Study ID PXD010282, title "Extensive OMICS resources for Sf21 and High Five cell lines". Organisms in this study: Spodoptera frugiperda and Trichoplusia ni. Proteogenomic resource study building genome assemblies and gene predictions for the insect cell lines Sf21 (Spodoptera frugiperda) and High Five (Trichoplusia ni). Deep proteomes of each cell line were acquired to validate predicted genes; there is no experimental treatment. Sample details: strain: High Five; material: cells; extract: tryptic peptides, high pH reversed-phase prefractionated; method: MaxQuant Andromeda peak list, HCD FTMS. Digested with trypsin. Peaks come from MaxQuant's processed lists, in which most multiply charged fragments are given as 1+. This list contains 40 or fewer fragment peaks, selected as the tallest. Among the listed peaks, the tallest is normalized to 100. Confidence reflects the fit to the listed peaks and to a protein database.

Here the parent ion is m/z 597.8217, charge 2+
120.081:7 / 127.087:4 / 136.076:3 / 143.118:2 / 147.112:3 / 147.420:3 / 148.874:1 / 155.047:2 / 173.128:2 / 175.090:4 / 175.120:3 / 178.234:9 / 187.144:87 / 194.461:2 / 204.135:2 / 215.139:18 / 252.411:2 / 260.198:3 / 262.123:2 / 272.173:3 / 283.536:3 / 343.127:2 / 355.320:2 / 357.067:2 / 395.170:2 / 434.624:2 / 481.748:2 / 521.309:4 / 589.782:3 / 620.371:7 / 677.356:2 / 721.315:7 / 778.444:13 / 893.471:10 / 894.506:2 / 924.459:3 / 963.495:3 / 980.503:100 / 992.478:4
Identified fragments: y1 (147.112), y2 (260.198), y4 (521.309), y5 (620.371), y7 (778.444), y8 (893.471), y9 (980.503), b2 (215.139), y9-H2O^2+ (481.748), a2 (187.144), imm(F) (120.081)
ID: TLSDSAVNFIK (99%)
Molecular formula: C53H87N13O18
Theoretical neutral mass: 1193.6292 Da
Explained intensity: 76%
Neutral mass: 1193.629 Da